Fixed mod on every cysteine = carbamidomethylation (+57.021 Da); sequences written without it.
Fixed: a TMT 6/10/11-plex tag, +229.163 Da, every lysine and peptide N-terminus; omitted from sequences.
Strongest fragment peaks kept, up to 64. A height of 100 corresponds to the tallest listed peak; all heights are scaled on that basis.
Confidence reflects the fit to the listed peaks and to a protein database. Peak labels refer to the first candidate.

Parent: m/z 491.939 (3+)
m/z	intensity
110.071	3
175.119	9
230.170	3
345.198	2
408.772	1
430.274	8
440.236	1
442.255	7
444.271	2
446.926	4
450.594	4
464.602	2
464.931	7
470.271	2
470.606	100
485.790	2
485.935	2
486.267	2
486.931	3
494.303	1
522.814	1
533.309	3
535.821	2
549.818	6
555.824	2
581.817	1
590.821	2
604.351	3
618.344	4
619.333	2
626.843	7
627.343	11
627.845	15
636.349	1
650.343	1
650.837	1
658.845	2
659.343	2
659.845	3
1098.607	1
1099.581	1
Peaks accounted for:
* 470.61 = p-CH4SO(3+)
* 175.12 = y1
* 110.07 = immonium H
* 230.17 = whole tag
* 444.27 = b4(2+)
* 486.27 = p-NH3(3+)
* 485.94 = p-H2O(3+)
* 345.20 = b1
* 581.82 = b6(2+)
* 440.24 = y3
* 650.34 = b7(2+)
Match: DKANM[Oxidation]QHR - very likely
Elemental formula: C55[13C]8H106N18[15N]2O18S; Monoisotopic mass: 1472.7924 Da; Precursor neutral mass: 1472.795 Da; Order taken from the database: K2-N4

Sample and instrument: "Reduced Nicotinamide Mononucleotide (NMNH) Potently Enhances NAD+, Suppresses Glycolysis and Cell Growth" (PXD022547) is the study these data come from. organism=Homo sapiens. Experimental condition: material: cultured cells. Protease used: trypsin. Acquisition details: instrument Orbitrap Fusion Lumos, fragmentation HCD.